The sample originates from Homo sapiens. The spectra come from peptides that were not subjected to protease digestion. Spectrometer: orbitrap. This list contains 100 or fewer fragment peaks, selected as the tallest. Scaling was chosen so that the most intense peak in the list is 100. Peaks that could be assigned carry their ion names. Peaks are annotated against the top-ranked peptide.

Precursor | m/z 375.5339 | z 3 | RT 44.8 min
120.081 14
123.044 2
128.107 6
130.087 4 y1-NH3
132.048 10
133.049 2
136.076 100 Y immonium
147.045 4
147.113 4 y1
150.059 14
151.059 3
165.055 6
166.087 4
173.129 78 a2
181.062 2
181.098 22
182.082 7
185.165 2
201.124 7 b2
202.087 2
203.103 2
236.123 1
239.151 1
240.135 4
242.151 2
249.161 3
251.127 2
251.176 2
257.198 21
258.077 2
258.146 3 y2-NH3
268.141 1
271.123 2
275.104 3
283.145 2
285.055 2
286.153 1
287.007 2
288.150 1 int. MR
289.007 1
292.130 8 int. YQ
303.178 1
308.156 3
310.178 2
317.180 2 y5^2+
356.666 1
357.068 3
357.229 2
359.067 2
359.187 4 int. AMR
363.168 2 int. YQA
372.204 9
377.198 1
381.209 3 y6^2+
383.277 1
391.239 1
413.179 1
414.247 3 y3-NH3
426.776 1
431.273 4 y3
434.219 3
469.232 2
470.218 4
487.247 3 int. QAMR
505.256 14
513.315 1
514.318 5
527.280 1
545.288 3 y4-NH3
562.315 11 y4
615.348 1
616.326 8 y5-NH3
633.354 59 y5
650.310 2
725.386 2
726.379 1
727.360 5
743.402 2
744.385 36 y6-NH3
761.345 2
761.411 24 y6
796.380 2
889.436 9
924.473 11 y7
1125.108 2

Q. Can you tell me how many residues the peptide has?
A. 9 residues long.

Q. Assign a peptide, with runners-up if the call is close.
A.
* SLYQAMRQK	high

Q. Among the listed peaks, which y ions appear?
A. y1, y3, y4, y5, y6 and y7.